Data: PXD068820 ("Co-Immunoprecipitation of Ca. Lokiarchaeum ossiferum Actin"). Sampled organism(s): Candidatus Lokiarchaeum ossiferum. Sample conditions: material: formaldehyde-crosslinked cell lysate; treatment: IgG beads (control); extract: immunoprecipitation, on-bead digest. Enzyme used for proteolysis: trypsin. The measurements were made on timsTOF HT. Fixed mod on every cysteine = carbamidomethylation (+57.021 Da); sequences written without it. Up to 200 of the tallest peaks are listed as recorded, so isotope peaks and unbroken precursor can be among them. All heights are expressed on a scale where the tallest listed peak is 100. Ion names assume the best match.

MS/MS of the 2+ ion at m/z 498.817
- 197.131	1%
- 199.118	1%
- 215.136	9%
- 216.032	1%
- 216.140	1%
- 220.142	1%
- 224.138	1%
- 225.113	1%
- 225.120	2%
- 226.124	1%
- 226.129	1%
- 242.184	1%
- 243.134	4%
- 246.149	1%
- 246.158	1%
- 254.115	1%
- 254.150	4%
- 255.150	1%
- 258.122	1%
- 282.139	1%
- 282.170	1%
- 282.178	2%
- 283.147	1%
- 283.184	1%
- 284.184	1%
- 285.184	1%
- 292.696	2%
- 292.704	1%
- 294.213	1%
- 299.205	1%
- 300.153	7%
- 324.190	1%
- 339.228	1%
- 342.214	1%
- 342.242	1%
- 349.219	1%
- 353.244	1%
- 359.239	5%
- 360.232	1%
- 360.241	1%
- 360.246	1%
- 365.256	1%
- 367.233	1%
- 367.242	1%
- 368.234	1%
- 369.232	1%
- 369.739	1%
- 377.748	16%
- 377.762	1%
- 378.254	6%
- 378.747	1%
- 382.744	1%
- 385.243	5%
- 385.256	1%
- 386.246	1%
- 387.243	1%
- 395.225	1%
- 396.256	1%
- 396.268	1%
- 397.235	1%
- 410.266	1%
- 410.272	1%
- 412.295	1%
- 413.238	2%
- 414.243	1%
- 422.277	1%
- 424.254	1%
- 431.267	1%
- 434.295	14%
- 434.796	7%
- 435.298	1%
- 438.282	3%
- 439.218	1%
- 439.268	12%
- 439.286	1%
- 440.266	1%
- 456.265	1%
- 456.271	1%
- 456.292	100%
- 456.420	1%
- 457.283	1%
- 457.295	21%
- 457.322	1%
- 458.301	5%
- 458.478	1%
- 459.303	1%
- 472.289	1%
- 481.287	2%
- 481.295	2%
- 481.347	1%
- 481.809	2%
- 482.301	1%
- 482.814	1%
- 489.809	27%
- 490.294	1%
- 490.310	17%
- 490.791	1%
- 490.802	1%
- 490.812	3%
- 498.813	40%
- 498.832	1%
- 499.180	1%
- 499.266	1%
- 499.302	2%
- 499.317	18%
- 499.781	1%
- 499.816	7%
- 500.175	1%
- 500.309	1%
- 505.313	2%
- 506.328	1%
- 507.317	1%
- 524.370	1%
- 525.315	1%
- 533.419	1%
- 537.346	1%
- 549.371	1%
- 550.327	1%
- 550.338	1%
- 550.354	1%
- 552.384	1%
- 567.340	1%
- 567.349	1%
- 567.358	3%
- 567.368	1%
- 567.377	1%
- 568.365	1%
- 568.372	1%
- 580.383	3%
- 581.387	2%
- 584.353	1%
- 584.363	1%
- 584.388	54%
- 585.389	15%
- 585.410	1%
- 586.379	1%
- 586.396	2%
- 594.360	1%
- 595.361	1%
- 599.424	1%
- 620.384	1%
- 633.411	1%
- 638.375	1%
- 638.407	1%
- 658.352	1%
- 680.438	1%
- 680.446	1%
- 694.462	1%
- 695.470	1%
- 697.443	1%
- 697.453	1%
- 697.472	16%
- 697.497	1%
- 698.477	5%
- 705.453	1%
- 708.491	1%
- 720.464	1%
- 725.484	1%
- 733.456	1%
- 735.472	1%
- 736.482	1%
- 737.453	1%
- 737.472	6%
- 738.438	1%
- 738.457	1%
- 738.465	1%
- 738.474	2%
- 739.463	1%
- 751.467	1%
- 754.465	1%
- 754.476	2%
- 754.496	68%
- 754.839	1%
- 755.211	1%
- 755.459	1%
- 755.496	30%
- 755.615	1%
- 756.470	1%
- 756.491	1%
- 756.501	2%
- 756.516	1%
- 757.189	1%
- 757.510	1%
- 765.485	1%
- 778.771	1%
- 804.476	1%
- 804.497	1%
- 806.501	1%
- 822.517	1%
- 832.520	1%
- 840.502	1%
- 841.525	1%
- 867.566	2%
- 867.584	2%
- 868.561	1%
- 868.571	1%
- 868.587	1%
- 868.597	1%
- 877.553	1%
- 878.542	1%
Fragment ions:
246.16	y2
359.24	y3
456.29	y4
584.39	y5
292.70	y5 2+
697.47	y6
754.50	y7
377.75	y7 2+
867.58	y8
434.30	y8 2+
243.13	b2
300.15	b3
413.24	b4
638.38	b6
751.47	b7
822.52	b8
342.21	y3-NH3
438.28	y4-H2O
439.27	y4-NH3
567.36	y5-NH3
680.45	y6-NH3
737.47	y7-NH3
369.23	y7-NH3 2+
225.12	b2-H2O
282.14	b3-H2O
395.23	b4-H2O
620.38	b6-H2O
733.46	b7-H2O
367.23	b7-H2O 2+
804.50	b8-H2O
215.14	a2
385.24	a4
489.81	prec-H2O 2+
490.29	prec-NH3 2+
498.81	prec 2+
242.18	internal LK
299.21	internal GLK
216.14	a2 isotope
360.24	y3 isotope
378.25	y7 2+ isotope
386.25	a4 isotope
414.24	b4 isotope
434.80	y8 2+ isotope
435.30	y8 2+ 2nd isotope
439.29	y4-H2O isotope
457.30	y4 isotope
458.30	y4 2nd isotope
459.30	y4 3rd isotope
490.31	prec-H2O 2+ isotope
490.79	prec-NH3 2+ isotope
490.81	prec-H2O 2+ 2nd isotope
568.37	y5-NH3 isotope
585.39	y5 isotope
586.40	y5 2nd isotope
698.48	y6 isotope
868.59	y8 isotope
Top hit: ELGLKPLAR
Probability correct: 0.99
PTMs: none | Theoretical neutral mass: 995.6128 Da | Intensity explained: 74% | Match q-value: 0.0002 | Order taken from the database: none